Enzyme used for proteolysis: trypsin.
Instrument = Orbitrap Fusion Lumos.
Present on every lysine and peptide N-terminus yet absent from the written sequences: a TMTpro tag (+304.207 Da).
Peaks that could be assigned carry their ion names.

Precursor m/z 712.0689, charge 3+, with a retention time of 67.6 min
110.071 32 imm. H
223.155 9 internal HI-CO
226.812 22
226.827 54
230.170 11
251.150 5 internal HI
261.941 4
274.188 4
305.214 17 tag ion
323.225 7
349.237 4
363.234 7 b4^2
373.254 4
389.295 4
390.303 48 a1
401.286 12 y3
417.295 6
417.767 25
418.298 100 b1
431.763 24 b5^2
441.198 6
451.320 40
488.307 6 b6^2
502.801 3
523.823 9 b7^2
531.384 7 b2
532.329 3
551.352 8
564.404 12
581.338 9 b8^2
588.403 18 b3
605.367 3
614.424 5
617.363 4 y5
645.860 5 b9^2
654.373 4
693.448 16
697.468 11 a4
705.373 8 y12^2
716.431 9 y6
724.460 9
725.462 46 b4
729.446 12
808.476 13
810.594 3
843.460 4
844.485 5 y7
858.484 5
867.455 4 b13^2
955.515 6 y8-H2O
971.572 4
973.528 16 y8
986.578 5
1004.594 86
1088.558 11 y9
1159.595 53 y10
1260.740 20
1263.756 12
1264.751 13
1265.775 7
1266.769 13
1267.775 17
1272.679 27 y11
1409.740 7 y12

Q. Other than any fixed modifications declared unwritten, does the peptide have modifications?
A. No, nothing to report.

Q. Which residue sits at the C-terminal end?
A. Arginine, R.

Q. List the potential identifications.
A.
1. LIGHHIADEQVTDILR | 0.99